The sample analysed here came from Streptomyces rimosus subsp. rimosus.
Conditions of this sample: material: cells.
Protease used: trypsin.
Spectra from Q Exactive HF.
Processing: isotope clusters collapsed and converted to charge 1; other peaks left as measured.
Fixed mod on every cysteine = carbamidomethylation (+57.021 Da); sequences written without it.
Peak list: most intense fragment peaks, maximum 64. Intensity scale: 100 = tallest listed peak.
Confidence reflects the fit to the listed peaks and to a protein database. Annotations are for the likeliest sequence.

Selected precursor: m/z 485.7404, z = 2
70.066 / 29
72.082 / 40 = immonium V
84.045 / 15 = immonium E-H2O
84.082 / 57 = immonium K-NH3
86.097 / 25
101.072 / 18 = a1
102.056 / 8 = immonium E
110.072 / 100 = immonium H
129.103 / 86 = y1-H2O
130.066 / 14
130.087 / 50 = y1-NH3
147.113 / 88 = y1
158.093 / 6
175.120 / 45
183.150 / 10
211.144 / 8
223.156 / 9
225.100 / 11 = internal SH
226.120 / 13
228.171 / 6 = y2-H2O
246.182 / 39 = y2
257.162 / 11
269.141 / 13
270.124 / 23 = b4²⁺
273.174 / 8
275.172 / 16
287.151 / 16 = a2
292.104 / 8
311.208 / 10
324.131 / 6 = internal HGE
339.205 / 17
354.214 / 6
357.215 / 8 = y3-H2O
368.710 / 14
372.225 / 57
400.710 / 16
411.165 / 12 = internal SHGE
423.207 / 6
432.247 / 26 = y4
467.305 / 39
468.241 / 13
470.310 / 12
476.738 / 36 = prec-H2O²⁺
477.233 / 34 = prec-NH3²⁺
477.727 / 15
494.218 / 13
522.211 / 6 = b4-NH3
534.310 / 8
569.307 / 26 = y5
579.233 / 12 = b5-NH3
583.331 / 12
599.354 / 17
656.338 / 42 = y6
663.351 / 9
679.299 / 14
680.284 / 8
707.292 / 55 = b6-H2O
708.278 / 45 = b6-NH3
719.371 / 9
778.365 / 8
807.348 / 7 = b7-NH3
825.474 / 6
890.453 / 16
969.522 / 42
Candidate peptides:
1. QWSHGEVK (firm)
Modifications: none
Monoisotopic mass: 969.4668 Da
Mass error: -0.6 ppm
Backbone bonds with an ion: 5 of 7
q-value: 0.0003
Protein match: DNA-directed RNA polymerase subunit beta' (rpoC, A0ABY3Z3N9)
Residues: 22-29
Organism: Streptomyces rimosus
Order not fixed by the main ion series: Q1-W2, G5-E6